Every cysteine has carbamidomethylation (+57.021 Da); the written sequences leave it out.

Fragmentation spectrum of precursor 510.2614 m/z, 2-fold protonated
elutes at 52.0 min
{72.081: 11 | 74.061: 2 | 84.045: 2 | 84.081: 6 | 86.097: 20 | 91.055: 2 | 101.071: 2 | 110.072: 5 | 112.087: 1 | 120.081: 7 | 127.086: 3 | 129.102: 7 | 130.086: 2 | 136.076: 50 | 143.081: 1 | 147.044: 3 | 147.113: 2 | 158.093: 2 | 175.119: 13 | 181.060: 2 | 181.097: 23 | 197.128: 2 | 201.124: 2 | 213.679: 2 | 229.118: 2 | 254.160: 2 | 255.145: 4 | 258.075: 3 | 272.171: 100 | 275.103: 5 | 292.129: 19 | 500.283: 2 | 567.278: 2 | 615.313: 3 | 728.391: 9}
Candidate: YQIDLDPR
Confidence in the match: very strong
Modified residues: none | Theoretical neutral mass: 1018.5084 Da | Error: -0.1 ppm | Bonds covered: 5 of 7
Peak identities: 272.171 y2, 136.076 imm. Y, 86.097 imm. L/I, 292.129 b2, 175.119 y1, 728.391 y6, 275.103 b2-NH3, 255.145 y2-NH3, 615.313 y5, 229.118 internal ID, 84.045 imm. Q-NH3, 254.160 y2-H2O, 500.283 y4, 158.093 y1-NH3, 201.124 internal ID-CO, 101.071 imm. Q, 112.087 imm. R-NH3

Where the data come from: Taxonomy: Dreissena polymorpha. Proteins were proteolysed with trypsin. The measurements were made on Q Exactive.